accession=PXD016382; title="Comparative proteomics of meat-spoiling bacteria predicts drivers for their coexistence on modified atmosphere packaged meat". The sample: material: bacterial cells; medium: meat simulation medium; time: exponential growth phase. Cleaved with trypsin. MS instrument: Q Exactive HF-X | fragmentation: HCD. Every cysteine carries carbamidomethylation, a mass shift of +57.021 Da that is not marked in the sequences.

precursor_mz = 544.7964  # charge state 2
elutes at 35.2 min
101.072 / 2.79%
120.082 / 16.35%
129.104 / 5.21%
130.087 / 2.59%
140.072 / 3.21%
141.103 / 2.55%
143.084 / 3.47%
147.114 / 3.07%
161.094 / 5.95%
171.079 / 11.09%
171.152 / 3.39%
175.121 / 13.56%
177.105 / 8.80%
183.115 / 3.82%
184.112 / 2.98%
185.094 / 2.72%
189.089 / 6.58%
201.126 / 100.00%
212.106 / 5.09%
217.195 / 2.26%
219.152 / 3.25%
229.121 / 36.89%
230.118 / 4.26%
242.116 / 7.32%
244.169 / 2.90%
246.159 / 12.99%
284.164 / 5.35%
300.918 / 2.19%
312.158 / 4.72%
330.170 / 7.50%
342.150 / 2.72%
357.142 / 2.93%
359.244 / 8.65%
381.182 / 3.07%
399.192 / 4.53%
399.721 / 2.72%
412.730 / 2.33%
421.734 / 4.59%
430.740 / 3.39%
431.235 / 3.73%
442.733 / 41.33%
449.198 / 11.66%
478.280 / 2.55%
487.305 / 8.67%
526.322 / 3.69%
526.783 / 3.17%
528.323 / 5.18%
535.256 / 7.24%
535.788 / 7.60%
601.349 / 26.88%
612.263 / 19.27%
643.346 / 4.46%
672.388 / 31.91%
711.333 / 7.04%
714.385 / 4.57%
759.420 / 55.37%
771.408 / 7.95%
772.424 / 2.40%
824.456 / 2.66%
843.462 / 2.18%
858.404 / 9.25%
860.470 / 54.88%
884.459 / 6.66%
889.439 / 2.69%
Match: DLTSANQIAR [firm, 99%]
Mods: none | Formula: C44H77N15O17 | Explained intensity: 62% | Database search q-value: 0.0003 | From protein: Chromosome partition protein Smc (smc, A0AAW9JV18) | Organism: Carnobacterium maltaromaticum | Neutral mass: 1087.578 Da | Order not fixed by the main ion series: D1-L2
Assignments: a2 (201.126), y7 (759.420), y8 (860.470), b2 (229.121), y6 (672.388), y5 (601.349), y1 (175.121), y2 (246.159), int. TS-18 (171.079), y4 (487.305), y3 (359.244), precursor-18(2+) (535.788), b3 (330.170), int. TS (189.089), int. TS-28 (161.094), b3-18 (312.158), y8-18(2+) (421.734), b4-18 (399.192), y8(2+) (430.740), immonium Q (101.072), y9-18(2+) (478.280)